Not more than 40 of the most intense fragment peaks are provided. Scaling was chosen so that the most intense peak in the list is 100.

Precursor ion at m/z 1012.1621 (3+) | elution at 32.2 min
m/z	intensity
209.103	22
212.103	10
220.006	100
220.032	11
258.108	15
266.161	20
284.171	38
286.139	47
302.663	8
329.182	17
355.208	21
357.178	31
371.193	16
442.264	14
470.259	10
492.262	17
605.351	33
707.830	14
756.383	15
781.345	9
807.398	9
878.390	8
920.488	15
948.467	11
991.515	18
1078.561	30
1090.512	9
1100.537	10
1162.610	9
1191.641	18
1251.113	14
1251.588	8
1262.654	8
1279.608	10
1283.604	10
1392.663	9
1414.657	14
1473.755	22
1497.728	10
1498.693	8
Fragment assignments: int AH 209.10, int PN 212.10, int ADA 258.11, y2-18 266.16, y2 284.17, b3 286.14, a4 329.18, y3 355.21, b4 357.18, int ADAL 371.19, a5 442.26, b5 470.26, y4 492.26, y5 605.35, b14^2+ 707.83, b8 756.38, b15^2+ 781.35, y7 807.40, b17-17^2+ 878.39, y8 920.49, y9 991.52, y10 1078.56, y20^2+ 1090.51, b12 1162.61, y11 1191.64, b14 1414.66, y14 1473.76
Interpretation: VADALTNAVAHVDDM[+15.9949]PNALSALSDLHAHK with a sodium ion in place of a proton (+21.982 Da); the site is not settled (90%)

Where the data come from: Digestion protease: trypsin. Which instrument and fragmentation? Q Exactive HF and HCD.